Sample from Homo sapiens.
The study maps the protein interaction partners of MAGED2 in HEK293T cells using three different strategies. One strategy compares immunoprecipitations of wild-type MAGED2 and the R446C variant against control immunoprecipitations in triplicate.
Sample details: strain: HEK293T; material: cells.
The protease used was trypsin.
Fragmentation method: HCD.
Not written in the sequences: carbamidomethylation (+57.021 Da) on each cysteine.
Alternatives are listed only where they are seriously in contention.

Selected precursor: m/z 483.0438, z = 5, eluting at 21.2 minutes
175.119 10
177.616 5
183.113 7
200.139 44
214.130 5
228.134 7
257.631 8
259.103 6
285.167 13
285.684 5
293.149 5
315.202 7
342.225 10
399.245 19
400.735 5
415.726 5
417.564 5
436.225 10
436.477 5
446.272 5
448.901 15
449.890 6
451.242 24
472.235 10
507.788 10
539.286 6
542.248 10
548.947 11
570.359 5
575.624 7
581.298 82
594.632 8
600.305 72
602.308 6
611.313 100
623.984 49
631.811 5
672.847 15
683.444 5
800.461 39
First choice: GRAPCAGPSREEELAAVREAER - probable
PTMs: only the fixed ones
Calculated mass: 2410.1772 Da
Error: +2.3 ppm
Cleavages seen: 10 of 21
Protein's organism: Homo sapiens
Observed mass: 2410.183 Da
Order taken from the database: G1-R2, P4-C5, S9-E13, A16-E21
Labelled peaks: 175.119 y1+ | 415.726 y7++ | 451.242 y8++ | 507.788 y9++ | 548.947 y14+++ | 581.298 y15+++ | 600.305 y16+++ | 623.984 y17+++ | 214.130 b2+ | 285.167 b3+ | 542.248 b5+